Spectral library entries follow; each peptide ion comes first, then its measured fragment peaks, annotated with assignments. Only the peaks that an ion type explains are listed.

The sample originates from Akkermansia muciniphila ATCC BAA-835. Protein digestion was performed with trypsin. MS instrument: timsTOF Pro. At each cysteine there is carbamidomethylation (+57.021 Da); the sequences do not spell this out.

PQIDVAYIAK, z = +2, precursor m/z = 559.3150
[
218.152 | 3 (y2)
226.119 | 7 (b2)
286.139 | 2 (DVA internal)
313.225 | 2 (y3-H2O)
328.185 | 2 (IDV internal)
331.234 | 3 (y3)
339.199 | 8 (b3)
348.192 | 2 (AYI internal)
399.222 | 3 (IDVA internal)
419.228 | 1 (AYIA internal)
437.201 | 2 (b4-NH3)
449.204 | 7 (DVAY internal)
454.228 | 15 (b4)
494.296 | 3 (y4)
502.276 | 2 (y9-NH3++)
525.304 | 3 (a5)
535.282 | 2 (b5-H2O)
550.309 | 1 (parent-H2O++)
553.295 | 8 (b5)
565.334 | 10 (y5)
596.337 | 2 (a6)
607.301 | 3 (b6-NH3)
624.331 | 8 (b6)
664.397 | 9 (y6)
770.368 | 2 (b7-NH3)
779.426 | 27 (y7)
787.394 | 17 (b7)
892.508 | 28 (y8)
900.479 | 3 (b8)
1003.539 | 1 (y9-NH3)
1020.568 | 7 (y9)
1117.624 | 100 (parent)
]
Reliability: secure, 99%

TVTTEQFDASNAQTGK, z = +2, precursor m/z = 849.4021
[
284.162 | 2 (b3-H2O)
302.168 | 6 (b3)
385.202 | 2 (b4-H2O)
403.219 | 4 (b4)
433.242 | 9 (y4)
460.204 | 9 (TTEQ internal)
514.244 | 9 (b5-H2O)
532.258 | 12 (b5)
574.778 | 2 (y11-H2O++)
575.275 | 3 (y11-H2O++ isotope)
583.770 | 8 (y11++)
618.318 | 18 (y6)
642.321 | 3 (b6-H2O)
648.289 | 3 (y12++)
660.318 | 3 (b6)
689.810 | 2 (y13-H2O++)
698.821 | 3 (y13++)
705.350 | 18 (y7)
776.386 | 16 (y8)
789.370 | 4 (b7-H2O)
891.412 | 26 (y9)
993.455 | 7 (b9)
1038.491 | 14 (y10)
1149.509 | 3 (y11-NH3)
1166.537 | 6 (y11)
1480.652 | 17 (y14-NH3)
1497.680 | 29 (y14)
1697.787 | 100 (parent)
]
Reliability: secure, 99%

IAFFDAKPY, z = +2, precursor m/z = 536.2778
[
279.134 | 31 (y2)
332.198 | 12 (b3)
389.221 | 10 (y3-H2O)
407.227 | 9 (y3)
410.169 | 38 (FFD internal)
444.218 | 40 (y7++)
478.262 | 44 (y4)
576.283 | 12 (b5-H2O)
593.291 | 52 (y5)
647.315 | 21 (b6-H2O)
665.317 | 7 (b6)
740.364 | 100 (y6)
887.428 | 45 (y7)
958.469 | 10 (y8)
]
Reliability: secure, 99%

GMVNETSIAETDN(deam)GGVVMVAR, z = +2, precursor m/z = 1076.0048
[
246.154 | 1 (y2)
345.222 | 4 (y3)
432.173 | 2 (NETS internal)
476.268 | 6 (y4)
531.222 | 1 (b5)
575.329 | 4 (y5)
614.256 | 1 (b6-H2O)
615.242 | 2 (b6-NH3)
632.265 | 8 (b6)
674.406 | 3 (y6)
701.286 | 3 (b7-H2O)
719.295 | 3 (b7)
788.450 | 2 (y8)
814.383 | 8 (b8-H2O)
832.381 | 6 (b8)
875.424 | 1 (y17++)
885.395 | 3 (b9-H2O)
903.428 | 8 (b9)
981.965 | 2 (y19++)
1133.506 | 1 (b11)
1248.607 | 2 (y12)
1319.620 | 2 (y13)
1863.863 | 7 (y18)
2151.003 | 100 (parent)
]
Reliability: probable, 95%

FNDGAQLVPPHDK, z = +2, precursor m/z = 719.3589
[
377.149 | 5 (b3)
434.162 | 3 (b4)
488.177 | 10 (b5-NH3)
496.250 | 13 (y4)
575.288 | 9 (y5-H2O)
593.301 | 100 (y5)
616.237 | 9 (b6-NH3)
645.823 | 4 (y12++)
646.326 | 4 (y12++ isotope)
692.368 | 10 (y6)
729.323 | 10 (b7-NH3)
746.344 | 21 (b7)
805.451 | 6 (y7)
828.385 | 13 (b8-NH3)
845.422 | 27 (b8)
]
Reliability: secure, 99%